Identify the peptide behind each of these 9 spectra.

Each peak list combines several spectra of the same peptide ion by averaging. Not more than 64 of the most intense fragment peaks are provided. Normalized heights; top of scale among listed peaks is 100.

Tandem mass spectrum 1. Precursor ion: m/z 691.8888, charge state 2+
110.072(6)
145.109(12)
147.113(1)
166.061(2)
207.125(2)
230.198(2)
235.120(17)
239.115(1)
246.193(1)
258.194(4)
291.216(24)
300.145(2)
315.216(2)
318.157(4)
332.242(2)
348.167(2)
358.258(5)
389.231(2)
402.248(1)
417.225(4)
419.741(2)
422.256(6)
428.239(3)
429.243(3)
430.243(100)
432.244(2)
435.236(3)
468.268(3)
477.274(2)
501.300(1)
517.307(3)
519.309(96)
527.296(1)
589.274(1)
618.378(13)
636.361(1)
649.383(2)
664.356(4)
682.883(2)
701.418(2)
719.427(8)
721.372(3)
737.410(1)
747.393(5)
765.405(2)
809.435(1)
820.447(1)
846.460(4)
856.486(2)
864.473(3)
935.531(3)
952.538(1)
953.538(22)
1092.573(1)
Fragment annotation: y1+ +K[iTRAQ4plex] (291.216) | y2+ +M (422.256) | y3+ +P (519.309) | y4+ +V (618.378) | y5+ +T (719.427) | y6+ +H (856.486) | y7+ +P (953.538) | y7++ (477.274) | b1+ +[iTRAQ4plex]-I (258.194) | b2+ +G (315.216) | b3+ +D (430.243) | b4+ +P (527.296) | b5+ +H (664.356) | b6+ +T (765.405) | b7+ +V (864.473) | b9+ +PM (1092.573) | y3-H2O+ (501.300) | y5-H2O+ (701.418) | y6-H2O++ (419.741) | y7-H2O+ (935.531) | y7-H2O++ (468.268) | b6-H2O+ (747.393) | b7-H2O+ (846.460) | a1+ (230.198) | a3+ (402.248) | a5+ (636.361) | a6+ (737.410) | precursor-H2O++ (682.883) | int PH-CO (207.125) | int PH (235.120) | int HT (239.115) | int PHTV (435.236) | H immonium (110.072) | whole tag (145.109)
Proposed sequence: [iTRAQ4plex]-IGDPHTVPMK[iTRAQ4plex]
Reliability: confident

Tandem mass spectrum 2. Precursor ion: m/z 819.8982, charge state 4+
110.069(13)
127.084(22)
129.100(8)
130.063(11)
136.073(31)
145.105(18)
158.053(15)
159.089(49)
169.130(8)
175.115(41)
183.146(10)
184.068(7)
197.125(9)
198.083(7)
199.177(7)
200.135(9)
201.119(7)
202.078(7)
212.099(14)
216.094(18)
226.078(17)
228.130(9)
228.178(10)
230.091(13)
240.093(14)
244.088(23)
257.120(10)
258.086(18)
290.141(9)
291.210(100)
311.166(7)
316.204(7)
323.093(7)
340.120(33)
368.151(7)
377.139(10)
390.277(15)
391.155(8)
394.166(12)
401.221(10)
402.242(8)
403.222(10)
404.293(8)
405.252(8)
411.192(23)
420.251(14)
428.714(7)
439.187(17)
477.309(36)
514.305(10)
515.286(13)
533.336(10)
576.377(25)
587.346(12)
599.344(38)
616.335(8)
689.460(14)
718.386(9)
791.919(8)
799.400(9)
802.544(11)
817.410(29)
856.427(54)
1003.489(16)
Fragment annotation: y1+ +R (175.115) | y2+ +D (290.141) | y3+ +L (403.222) | y5+ +PV (599.344) | y7+ +PC[Carbamidomethyl] (856.427) | y7++ (428.714) | b3+ +[iTRAQ4plex]-LQE (515.286) | b4+ +T (616.335) | b6+ +SN (817.410) | b7+ +W (1003.489) | b6-H2O+ (799.400) | int ADG (244.088) | int FQD (391.155) | W immonium (159.089) | whole tag (145.105)
Proposed sequence: [iTRAQ4plex]-LQETSNWLLSQQQADGSFQDPC[Carbamidomethyl]PVLDR
Reliability: fairly confident

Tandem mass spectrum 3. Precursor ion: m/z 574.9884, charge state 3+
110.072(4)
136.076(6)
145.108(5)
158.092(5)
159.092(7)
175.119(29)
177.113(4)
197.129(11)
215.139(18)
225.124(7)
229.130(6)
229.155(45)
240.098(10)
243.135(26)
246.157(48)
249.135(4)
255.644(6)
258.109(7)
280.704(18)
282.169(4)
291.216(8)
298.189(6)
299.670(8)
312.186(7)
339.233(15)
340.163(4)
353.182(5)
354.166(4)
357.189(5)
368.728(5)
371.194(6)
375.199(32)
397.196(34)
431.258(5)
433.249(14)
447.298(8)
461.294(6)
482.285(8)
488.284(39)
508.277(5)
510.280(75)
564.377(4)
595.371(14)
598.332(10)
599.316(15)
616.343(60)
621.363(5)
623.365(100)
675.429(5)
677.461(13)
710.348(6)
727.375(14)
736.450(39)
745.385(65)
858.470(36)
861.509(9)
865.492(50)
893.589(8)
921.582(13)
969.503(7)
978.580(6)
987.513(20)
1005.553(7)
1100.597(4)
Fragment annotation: y1+ +R (175.119) | y2+ +A (246.157) | y3+ +E (375.199) | y4+ +L (488.284) | y5+ +Q (616.343) | y6+ +E (745.385) | y7+ +L (858.470) | y8+ +E (987.513) | y9+ +L (1100.597) | b1+ +[iTRAQ4plex]-H (282.169) | b2+ +D (397.196) | b3+ +L (510.280) | b3++ (255.644) | b4+ +L (623.365) | b4++ (312.186) | b5+ +L (736.450) | b5++ (368.728) | b6+ +E (865.492) | b6++ (433.249) | b7+ +L (978.580) | y1-NH3+ (158.092) | y2-NH3+ (229.130) | y3-H2O+ (357.189) | y5-H2O+ (598.332) | y5-NH3+ (599.316) | y5-H2O++ (299.670) | y6-H2O+ (727.375) | y8-H2O+ (969.503) | a3+ (482.285) | a4+ (595.371) | int LE-CO (215.139) | int LE-H2O (225.124) | int EQ-H2O (240.098) | int LE (243.135) | int EQ (258.109) | int LEQ-H2O (353.182) | int LEQ (371.194) | H immonium (110.072) | whole tag (145.108)
Proposed sequence: [iTRAQ4plex]-HDLLLELEQLEAR
Reliability: confident

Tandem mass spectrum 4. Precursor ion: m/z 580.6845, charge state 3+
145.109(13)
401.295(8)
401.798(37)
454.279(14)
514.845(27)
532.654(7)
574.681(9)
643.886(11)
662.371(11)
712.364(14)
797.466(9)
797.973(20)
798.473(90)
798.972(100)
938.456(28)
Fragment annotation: y2+ +YK[iTRAQ4plex] (454.279) | y4+ +EE (712.364) | y6+ +PE (938.456) | y8++ +IK[iTRAQ4plex] (662.371) | b3++ +[iTRAQ4plex]-K[iTRAQ4plex]IK[iTRAQ4plex] (401.798) | b5++ +PE (514.845) | b7++ +EE (643.886) | precursor-H2O+++ (574.681) | whole tag (145.109)
Proposed sequence: [iTRAQ4plex]-K[iTRAQ4plex]IK[iTRAQ4plex]PEEEYK[iTRAQ4plex]
Reliability: confident

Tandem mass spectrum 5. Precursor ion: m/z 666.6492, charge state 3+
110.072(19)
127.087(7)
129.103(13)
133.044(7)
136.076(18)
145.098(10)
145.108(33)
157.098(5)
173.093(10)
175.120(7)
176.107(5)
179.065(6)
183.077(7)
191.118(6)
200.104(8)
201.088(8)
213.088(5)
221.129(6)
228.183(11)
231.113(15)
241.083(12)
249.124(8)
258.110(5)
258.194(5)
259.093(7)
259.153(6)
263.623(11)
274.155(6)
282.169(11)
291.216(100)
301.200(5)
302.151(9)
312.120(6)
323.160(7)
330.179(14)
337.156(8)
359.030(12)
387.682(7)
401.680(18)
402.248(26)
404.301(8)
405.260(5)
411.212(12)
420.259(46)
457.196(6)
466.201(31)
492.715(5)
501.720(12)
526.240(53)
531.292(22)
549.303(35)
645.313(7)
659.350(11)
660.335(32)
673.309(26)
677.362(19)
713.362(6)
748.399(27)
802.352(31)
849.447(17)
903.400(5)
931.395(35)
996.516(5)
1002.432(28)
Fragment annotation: y1+ +K[iTRAQ4plex] (291.216) | y2+ +E (420.259) | y3+ +E (549.303) | y4+ +Q (677.362) | y5+ +A (748.399) | y6+ +T (849.447) | y7+ +F (996.516) | b1+ +[iTRAQ4plex]-H (282.169) | b2+ +E (411.212) | b3+ +D (526.240) | b3++ (263.623) | b4+ +F (673.309) | b4++ (337.156) | b5+ +E (802.352) | b5++ (401.680) | b6+ +E (931.395) | b6++ (466.201) | b7+ +A (1002.432) | b7++ (501.720) | y2-H2O+ (402.248) | y3-H2O+ (531.292) | y4-H2O+ (659.350) | y4-NH3+ (660.335) | y4-H2O++ (330.179) | b6-H2O++ (457.196) | b7-H2O++ (492.715) | a4+ (645.313) | a6+ (903.400) | int TA-CO (145.098) | int TA (173.093) | int EA-H2O (183.077) | int AQ (200.104) | int EA (201.088) | int FT-CO (221.129) | int FT-H2O (231.113) | int EE-H2O (241.083) | int FT (249.124) | int QE (258.110) | int EE (259.093) | H immonium (110.072) | whole tag (145.108)
Proposed sequence: [iTRAQ4plex]-HEDFEEAFTAQEEK[iTRAQ4plex]
Reliability: confident

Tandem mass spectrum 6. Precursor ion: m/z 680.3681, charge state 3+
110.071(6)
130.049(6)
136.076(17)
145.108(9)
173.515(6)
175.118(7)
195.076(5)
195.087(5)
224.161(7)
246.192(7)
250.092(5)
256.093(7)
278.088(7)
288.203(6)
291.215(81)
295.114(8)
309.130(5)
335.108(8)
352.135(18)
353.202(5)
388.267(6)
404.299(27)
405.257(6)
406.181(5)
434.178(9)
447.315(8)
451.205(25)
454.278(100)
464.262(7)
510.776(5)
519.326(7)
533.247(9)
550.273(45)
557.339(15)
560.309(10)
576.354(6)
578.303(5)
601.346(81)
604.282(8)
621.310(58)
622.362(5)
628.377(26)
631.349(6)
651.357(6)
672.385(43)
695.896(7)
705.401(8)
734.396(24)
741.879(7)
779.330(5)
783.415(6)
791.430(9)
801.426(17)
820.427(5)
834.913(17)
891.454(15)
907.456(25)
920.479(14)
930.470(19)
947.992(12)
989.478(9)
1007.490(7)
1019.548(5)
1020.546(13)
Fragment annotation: y1+ +R (175.118) | y2+ +K[iTRAQ4plex] (447.315) | y2++ (224.161) | y3+ +E (576.354) | y4+ +E (705.401) | y4++ (353.202) | y5+ +D (820.427) | y6+ +S (907.456) | y7+ +L (1020.546) | y7++ (510.776) | y8++ +V (560.309) | y11++ +AYE (741.879) | y13++ +GE (834.913) | y14++ +I (891.454) | b4+ (557.339) | b5+ +A (628.377) | b6+ +Y (791.430) | b7+ +E (920.479) | b8+ +V (1019.548) | Y immonium (136.076) | whole tag (145.108)
Proposed sequence: [iTRAQ4plex]-LIGEAYEVLSDEEK[iTRAQ4plex]R
Reliability: confident

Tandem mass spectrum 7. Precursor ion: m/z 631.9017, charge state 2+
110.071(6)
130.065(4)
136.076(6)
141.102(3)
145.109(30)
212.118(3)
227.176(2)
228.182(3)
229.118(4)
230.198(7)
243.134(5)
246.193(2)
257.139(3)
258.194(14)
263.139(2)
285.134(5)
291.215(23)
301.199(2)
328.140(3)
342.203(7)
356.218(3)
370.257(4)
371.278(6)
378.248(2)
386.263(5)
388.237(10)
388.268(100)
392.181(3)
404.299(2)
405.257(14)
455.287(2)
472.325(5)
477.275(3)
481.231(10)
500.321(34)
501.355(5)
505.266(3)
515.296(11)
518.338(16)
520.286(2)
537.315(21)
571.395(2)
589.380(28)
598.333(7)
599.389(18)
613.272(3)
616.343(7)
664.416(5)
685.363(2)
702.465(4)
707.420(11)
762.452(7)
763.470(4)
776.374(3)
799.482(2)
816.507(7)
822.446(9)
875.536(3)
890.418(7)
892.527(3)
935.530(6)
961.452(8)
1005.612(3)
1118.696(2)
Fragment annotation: y1+ +K[iTRAQ4plex] (291.215) | y2+ +P (388.268) | y3+ +I (501.355) | y4+ +Y (664.416) | y6+ +EV (892.527) | y7+ +I (1005.612) | b1+ +[iTRAQ4plex]-I (258.194) | b2+ +I (371.278) | b3+ +E (500.321) | b4+ +V (599.389) | b5+ +Y (762.452) | b6+ +I (875.536) | y2-H2O+ (370.257) | a1+ (230.198) | a3+ (472.325) | a4+ (571.395) | int EV (229.118) | int IE (243.134) | int VY (263.139) | int IEV (342.203) | int EVY (392.181) | int IEVY (505.266) | Y immonium (136.076) | whole tag (145.109)
Proposed sequence: [iTRAQ4plex]-IIEVYIPK[iTRAQ4plex]
Reliability: confident

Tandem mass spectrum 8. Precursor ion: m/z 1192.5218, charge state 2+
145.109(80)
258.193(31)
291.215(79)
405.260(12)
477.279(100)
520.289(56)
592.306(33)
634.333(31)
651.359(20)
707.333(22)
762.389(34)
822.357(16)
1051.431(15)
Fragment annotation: y1+ +K[iTRAQ4plex] (291.215) | y3+ +GE (477.279) | y4+ +D (592.306) | y5+ +D (707.333) | y6+ +D (822.357) | y8+ +ND (1051.431) | b1+ +[iTRAQ4plex]-I (258.193) | b2+ +F (405.260) | b3+ +D (520.289) | b4+ +N (634.333) | b5+ +Q (762.389) | whole tag (145.109)
Proposed sequence: [iTRAQ4plex]-IFDNQLNDNDNDDDDGEK[iTRAQ4plex]
Reliability: confident

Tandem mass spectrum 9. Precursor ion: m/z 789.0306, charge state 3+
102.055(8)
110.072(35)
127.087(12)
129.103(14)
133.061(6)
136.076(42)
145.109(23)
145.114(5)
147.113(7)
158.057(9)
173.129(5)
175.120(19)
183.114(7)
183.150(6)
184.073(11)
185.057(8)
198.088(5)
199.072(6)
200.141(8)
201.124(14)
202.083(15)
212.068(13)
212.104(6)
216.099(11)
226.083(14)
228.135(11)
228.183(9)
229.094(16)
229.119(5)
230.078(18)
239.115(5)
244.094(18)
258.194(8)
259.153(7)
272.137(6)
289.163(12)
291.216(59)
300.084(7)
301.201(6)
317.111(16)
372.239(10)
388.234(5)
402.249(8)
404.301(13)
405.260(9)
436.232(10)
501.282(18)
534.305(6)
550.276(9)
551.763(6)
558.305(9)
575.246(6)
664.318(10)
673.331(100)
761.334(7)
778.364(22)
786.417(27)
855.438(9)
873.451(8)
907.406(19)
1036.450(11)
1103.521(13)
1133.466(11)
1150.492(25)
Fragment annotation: y1+ +R (175.120) | y2+ +N (289.163) | y3+ +F (436.232) | y4+ +N (550.276) | y5+ +N (664.318) | y6+ +N (778.364) | y7+ +E (907.406) | y8+ +E (1036.450) | y9+ +N (1150.492) | b1+ +[iTRAQ4plex]-L (258.194) | b2+ +N (372.239) | b3+ +E (501.282) | b4+ +G (558.305) | b5+ +D (673.331) | b6+ +I (786.417) | b7+ +S (873.451) | y2-NH3+ (272.137) | y6-NH3+ (761.334) | y9-NH3+ (1133.466) | b7-H2O+ (855.438) | int SND (317.111) | E immonium (102.055) | whole tag (145.109)
Proposed sequence: [iTRAQ4plex]-LNEGDISNDINEENNNFNR
Reliability: confident

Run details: Derived from Plasmodium falciparum. Fragment ions were generated by HCD.